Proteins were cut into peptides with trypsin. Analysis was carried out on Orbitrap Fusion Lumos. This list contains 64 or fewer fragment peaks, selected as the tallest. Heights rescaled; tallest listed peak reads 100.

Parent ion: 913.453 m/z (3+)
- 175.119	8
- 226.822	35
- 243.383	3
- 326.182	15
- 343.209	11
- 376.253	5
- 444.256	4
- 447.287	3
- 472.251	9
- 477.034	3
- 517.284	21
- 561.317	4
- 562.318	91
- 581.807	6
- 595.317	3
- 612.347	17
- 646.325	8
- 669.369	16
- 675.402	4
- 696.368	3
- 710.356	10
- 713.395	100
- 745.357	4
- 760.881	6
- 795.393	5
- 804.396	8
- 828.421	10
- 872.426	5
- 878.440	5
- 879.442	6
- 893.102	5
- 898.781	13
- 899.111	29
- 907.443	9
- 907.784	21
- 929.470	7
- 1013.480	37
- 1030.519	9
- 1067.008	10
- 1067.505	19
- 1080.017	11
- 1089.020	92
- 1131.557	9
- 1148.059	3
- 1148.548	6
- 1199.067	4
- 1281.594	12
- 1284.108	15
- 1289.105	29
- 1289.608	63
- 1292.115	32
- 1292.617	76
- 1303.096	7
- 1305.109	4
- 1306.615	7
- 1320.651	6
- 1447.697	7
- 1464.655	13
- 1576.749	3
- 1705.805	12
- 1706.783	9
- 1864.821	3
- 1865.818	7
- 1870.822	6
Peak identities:
m/z 175.119: y1 +R
m/z 343.209: y3 +PA
m/z 444.256: y4 +T
m/z 612.347: y6 +PA
m/z 713.395: y7 +T
m/z 828.421: y8 +D
m/z 929.470: y9 +T
m/z 1030.519: y10 +T
m/z 1131.557: y11 +T
m/z 1447.697: y14 +QTS
m/z 1576.749: y15 +E
m/z 1705.805: y16 +E
m/z 1089.020: y20++
m/z 376.253: b1 +(+304.21)-A
m/z 447.287: b2 +A
m/z 562.318: b3 +D
m/z 675.402: b4 +I
m/z 517.284: b7++ +RSD
m/z 581.807: b8++ +E
m/z 646.325: b9++ +E
m/z 710.356: b10++ +Q
m/z 760.881: b11++ +T
m/z 804.396: b12++ +S
m/z 1013.480: b16++
m/z 1148.059: b19++ +TPA
m/z 326.182: y3-NH3
m/z 595.317: y6-NH3
m/z 696.368: y7-NH3
m/z 1080.017: y20-H2O++
m/z 795.393: b12-H2O++
m/z 907.443: p-H2O+++
m/z 907.784: p-NH3+++
m/z 472.251: internal DIRS
Leading candidate: (+304.21)-AADIRSDEEQTSTTTDTPATPAR 0.99
Elemental formula: C105[13C]7H185N31[15N]2O46
Calculated mass: 2737.3327 Da
Precursor neutral mass: 2737.337 Da
Order not fixed by the main ion series: R5-D7, P18-A19, P21-A22